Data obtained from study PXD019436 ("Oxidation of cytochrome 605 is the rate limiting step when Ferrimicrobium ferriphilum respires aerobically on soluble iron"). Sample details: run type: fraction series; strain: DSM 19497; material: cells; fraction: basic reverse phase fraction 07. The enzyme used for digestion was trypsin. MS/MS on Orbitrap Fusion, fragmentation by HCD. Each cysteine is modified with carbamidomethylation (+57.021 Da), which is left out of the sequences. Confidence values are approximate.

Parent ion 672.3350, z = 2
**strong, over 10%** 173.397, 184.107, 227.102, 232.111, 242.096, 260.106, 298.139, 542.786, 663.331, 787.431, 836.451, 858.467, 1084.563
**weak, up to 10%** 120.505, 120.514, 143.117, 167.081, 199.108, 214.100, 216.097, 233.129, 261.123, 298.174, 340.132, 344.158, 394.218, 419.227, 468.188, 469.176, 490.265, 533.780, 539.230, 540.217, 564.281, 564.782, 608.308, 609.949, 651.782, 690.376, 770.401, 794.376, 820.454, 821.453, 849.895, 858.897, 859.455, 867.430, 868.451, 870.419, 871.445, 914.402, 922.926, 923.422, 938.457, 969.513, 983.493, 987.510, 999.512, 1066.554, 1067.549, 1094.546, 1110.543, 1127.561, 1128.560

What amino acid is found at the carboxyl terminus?
K, lysine.

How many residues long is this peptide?
It has 13 residues.

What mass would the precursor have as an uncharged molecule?
1342.655 Da, where the mass equals 2 times (m/z − 1.00728).

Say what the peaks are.
y11+ at 1084.563, y11++ at 542.786, y8+ at 787.431, parent-H2O++ at 663.331, y9+ at 858.467, a2+ at 232.111, int. PEA at 298.139, b2+ at 260.106, int. PE at 227.102, b2-H2O+ at 242.096, b4-NH3+ at 469.176, y10+ at 987.510, y12++ at 608.308, y5+ at 490.265, y7+ at 690.376, y4+ at 419.227, int. PE-CO at 199.108, y8++ at 394.218, y11-H2O++ at 533.780, b3-NH3+ at 340.132, y11-H2O+ at 1066.554, b5-NH3+ at 540.217, b5-H2O+ at 539.230, int. PSL at 298.174, int. ANSA at 344.158, b4-H2O+ at 468.188, y8-NH3+ at 770.401

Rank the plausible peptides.
QMPEAPSLANSAK (0.99)